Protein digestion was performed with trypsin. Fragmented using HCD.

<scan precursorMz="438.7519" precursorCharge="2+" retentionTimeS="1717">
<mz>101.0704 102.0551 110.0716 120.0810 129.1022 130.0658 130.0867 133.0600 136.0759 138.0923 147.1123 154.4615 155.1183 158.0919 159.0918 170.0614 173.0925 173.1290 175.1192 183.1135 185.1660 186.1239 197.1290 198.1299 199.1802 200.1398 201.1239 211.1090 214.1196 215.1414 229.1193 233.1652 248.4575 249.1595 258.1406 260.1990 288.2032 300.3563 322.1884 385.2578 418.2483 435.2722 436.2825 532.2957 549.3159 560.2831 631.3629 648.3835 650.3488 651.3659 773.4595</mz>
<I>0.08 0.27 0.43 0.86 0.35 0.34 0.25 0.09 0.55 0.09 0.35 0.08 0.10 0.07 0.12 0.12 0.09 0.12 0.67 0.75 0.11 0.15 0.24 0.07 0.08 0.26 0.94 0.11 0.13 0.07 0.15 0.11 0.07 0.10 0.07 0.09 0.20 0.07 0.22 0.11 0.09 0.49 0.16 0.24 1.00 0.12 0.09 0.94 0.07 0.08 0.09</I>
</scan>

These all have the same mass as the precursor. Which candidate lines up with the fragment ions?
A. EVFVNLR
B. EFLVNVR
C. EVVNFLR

C - EVVNFLR.

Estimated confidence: 0.99
Annotated peaks: 175.12 y_1; 288.20 y_2; 435.27 y_3; 549.32 y_4; 648.38 y_5; 229.12 b_2; 158.09 y_1-NH3; 418.25 y_3-NH3; 631.36 y_5-NH3; 211.11 b_2-H2O; 102.06 a_1; 201.12 a_2; 186.12 internal-VN-CO; 214.12 internal-VN; 120.08 Imm-F